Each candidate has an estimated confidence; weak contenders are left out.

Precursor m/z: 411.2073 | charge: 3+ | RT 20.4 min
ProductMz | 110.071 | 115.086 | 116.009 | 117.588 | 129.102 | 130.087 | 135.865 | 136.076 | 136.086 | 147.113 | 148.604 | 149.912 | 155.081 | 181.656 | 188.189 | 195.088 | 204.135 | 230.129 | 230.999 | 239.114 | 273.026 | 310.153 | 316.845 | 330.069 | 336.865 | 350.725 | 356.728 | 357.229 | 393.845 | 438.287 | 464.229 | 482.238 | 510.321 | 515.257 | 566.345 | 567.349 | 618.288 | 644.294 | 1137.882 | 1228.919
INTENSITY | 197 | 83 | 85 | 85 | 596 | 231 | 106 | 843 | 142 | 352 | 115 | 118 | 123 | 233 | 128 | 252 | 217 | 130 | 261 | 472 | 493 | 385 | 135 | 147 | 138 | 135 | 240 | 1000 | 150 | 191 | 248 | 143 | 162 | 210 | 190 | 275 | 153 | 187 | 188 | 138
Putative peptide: VAAAMASGGGPGTGK
Confidence in the match: 0.90
Mods: none; Monoisotopic mass: 1230.6027 Da; Error: -2.1 ppm; Explained intensity: 18%; Measured neutral mass: 1230.600 Da; Stretches of unproven order: V1-A6, S7-G10, P11-T13
Annotated peaks: y1-H2O 129.102, y1-NH3 130.087, y1 147.113, y2 204.135, y5^2 230.129, b6 515.257

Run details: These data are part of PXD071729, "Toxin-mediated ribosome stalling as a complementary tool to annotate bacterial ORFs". The specimen is from Mycobacterium tuberculosis H37Rv. The protein sample was treated with trypsin for digestion. Data acquired on Orbitrap Eclipse.